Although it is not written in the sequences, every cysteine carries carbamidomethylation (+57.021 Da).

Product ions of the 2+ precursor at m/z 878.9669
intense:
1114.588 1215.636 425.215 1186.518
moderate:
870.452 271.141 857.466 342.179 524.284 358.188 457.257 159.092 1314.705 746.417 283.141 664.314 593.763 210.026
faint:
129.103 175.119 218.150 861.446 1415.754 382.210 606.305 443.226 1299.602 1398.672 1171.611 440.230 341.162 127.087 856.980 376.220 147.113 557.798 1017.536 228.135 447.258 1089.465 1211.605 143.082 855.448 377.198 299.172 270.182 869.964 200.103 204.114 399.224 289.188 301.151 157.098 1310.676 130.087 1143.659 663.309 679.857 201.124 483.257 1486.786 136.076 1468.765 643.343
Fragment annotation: 129.103 is a1; 130.087 is y1-17; 147.113 is y1; 157.098 is b1; 201.124 is y2-17; 218.150 is y2; 270.182 is b2; 289.188 is y3; 376.220 is y4; 399.224 is b3; 447.258 is y5; 606.305 is b11^2; 679.857 is y14^2; 869.964 is p-18^2; 870.452 is p-17^2; 1211.605 is b11; 1310.676 is b12
Assignment: [Carbamyl]-LIEAEAARDQAVASAAK
Estimated probability: 75%
Neutral mass: 1755.919 Da

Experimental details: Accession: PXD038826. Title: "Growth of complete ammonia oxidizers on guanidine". The material is from Candidatus Nitrospira inopinata. Peptides were generated by digestion with trypsin. Instrument and fragmentation method: Q Exactive HF, HCD.